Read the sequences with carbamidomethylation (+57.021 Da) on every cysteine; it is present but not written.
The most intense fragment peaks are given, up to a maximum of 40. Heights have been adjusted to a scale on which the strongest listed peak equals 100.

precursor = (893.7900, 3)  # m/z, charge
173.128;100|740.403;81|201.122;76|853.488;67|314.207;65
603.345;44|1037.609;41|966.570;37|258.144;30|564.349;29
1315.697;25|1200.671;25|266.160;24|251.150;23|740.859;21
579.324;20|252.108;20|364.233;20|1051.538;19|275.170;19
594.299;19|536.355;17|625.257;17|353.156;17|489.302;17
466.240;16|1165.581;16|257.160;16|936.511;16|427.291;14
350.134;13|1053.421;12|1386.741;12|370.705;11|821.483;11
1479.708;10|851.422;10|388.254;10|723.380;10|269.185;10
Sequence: SILLHKEDN(+0.98)NQADYAIIHNTLQK (prob. 80%); alternatively SILLHKEDNN(+0.98)QADYAIIHNTLQK (prob. 15%)
Same sequence; the site is what is uncertain.
Source protein: DNA-directed RNA polymerase subunit beta (rpoB, A5FIJ3)
Species: Flavobacterium johnsoniae
Identified fragments, assuming the first: y2 = 275.170; y3 = 388.254; y4 = 489.302; y5 = 603.345; y6 = 740.403; y6^2 = 370.705; y7 = 853.488; y8 = 966.570; y9 = 1037.609; y10 = 1200.671; y11 = 1315.697; y12 = 1386.741; b2 = 201.122; b3 = 314.207; b4 = 427.291; b5 = 564.349; b7 = 821.483; b8 = 936.511; b9 = 1051.538; b10 = 1165.581; b13 = 1479.708; y2-18 = 257.160; y2-17 = 258.144; y6-17 = 723.380; a2 = 173.128; a5 = 536.355; internal-LH = 251.150; internal-HN = 252.108; internal-HK = 266.160; internal-ADY = 350.134; internal-HNT = 353.156; internal-LLH = 364.233; internal-IHNT = 466.240

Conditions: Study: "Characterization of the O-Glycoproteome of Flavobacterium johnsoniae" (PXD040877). Sample: Flavobacterium johnsoniae UW101. Sample conditions: strain: UW101; material: soluble fraction; extract: SDS-PAGE gel bands, trypsin digest. Digestion of the proteins employed trypsin. Acquisition instrument: Orbitrap Fusion Lumos.